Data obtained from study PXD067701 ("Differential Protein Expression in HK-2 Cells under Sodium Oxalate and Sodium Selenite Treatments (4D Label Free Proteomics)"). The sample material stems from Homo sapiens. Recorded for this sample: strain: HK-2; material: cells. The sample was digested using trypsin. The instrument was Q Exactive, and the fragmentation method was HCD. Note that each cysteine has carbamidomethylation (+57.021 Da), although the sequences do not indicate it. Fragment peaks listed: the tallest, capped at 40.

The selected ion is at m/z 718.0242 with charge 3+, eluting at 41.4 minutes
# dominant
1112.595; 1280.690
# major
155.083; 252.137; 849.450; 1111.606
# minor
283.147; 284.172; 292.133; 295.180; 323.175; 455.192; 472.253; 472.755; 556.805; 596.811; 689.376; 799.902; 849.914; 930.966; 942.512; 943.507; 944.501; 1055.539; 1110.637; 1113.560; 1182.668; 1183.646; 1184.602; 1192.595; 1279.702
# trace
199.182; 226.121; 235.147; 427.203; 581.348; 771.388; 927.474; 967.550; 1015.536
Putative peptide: SGFYVGSYVHGAMQSPSLHK (probable)
Formula: C97H142N26O28S | Calculated monoisotopic mass: 2151.0208 Da | Precursor error: +13.9 ppm | Bonds covered: 9 of 19 | From protein: Elongation factor Ts, mitochondrial (TSFM, P43897) | Species: Homo sapiens | Termini: one end was not made by the enzyme
Ion assignments: 284.172 [y2], 581.348 [y5], 927.474 [y8], 1055.539 [y10], 1192.595 [y11], 596.811 [y11++], 771.388 [y14++], 799.902 [y15++], 930.966 [y17++], 292.133 [b3], 455.192 [b4], 427.203 [a4]